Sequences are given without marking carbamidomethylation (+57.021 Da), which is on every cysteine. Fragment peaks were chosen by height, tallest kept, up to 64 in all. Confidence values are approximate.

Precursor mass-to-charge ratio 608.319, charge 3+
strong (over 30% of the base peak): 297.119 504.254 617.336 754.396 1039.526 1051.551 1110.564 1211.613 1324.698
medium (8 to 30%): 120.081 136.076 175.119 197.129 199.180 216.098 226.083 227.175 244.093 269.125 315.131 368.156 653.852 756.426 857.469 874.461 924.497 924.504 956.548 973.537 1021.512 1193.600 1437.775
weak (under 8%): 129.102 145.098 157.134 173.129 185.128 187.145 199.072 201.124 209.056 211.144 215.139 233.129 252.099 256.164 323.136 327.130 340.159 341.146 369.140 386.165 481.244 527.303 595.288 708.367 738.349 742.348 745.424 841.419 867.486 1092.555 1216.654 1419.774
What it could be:
1) ENAALLTAN[+0.9840]GLHLSQNR, 99%
Molecular formula: C76H127N25O27
Backbone bonds with an ion: 13 of 16
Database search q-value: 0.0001
Protein: Synaptopodin (SYNPO, Q8N3V7)
Protein's organism: Homo sapiens
Measured neutral mass: 1821.935 Da
Order taken from the database: E1-N2, S14-N16
Assignments: internal-AL-CO = 157.134, internal-LS-CO = 173.129, y1 = 175.119, internal-AL = 185.128, internal-LT-CO = 187.145, internal-LT-H2O = 197.129, internal-LL-CO = 199.180, internal-LS = 201.124, internal-LT = 215.139, a2 = 216.098, b2-H2O = 226.083, internal-LL = 227.175, b2 = 244.093, internal-AAL = 256.164, b3-H2O = 297.119, b3 = 315.131, b4-H2O = 368.156, b4-NH3 = 369.140, b4 = 386.165, b5-H2O = 481.244, y4 = 504.254, y5 = 617.336, y12-H2O²⁺ = 653.852, y6 = 754.396, y7 = 867.486, y8 = 924.504, y9-H2O = 1021.512, y9 = 1039.526, b11-H2O = 1051.551, y10-H2O = 1092.555, y10 = 1110.564, y11-H2O = 1193.600, y11 = 1211.613, y12 = 1324.698, y13-H2O = 1419.774, y13 = 1437.775

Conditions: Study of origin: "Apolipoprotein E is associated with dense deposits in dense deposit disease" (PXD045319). The sample material stems from Homo sapiens. Experimental condition: material: laser-microdissected glomeruli (FFPE kidney biopsy). Cleavage enzyme: trypsin.